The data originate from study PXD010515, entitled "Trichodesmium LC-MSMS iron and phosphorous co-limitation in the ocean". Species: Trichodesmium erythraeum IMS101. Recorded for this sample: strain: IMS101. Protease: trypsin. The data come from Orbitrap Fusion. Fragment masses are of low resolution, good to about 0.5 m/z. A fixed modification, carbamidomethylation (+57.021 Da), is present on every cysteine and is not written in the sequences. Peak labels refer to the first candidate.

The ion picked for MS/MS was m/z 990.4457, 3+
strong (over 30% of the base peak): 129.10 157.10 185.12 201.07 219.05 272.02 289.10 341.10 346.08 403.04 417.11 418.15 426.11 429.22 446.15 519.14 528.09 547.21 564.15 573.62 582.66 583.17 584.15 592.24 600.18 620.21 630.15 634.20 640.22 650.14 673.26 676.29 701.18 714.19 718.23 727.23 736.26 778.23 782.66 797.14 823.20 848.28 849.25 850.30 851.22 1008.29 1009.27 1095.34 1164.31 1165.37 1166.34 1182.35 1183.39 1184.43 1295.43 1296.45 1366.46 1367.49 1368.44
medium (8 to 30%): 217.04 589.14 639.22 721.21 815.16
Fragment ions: 219.05 is y2 +IS, 446.15 is b4, 547.21 is b5 +T, 676.29 is b6 +E, 848.28 is b8 +GD, 1008.29 is b9 +C, 1095.34 is b10 +S, 1182.35 is b11 +S, 1295.43 is b12 +L, 1366.46 is b13 +A, 727.23 is b14²⁺ +S, 639.22 is b12-H2O²⁺, 1009.27 is b9 iso1, 1296.45 is b12 iso1, 1367.49 is b13 iso1
ID: KMSVTEGDCSSLASECAGYFDTVIAAIS - 0.90
Modified residues: only the fixed ones
Formula: C124H197N31O47S3
Calculated mass: 2968.3140 Da
Error: +0.4 ppm
Explained intensity: 30%
From protein: Phycobilisome protein (Tery_0998, Q117E8)
Taxon: Trichodesmium erythraeum
Observed mass: 2968.315 Da
Order not fixed by the main ion series: K1-V4, G7-D8, E15-A26, I27-S28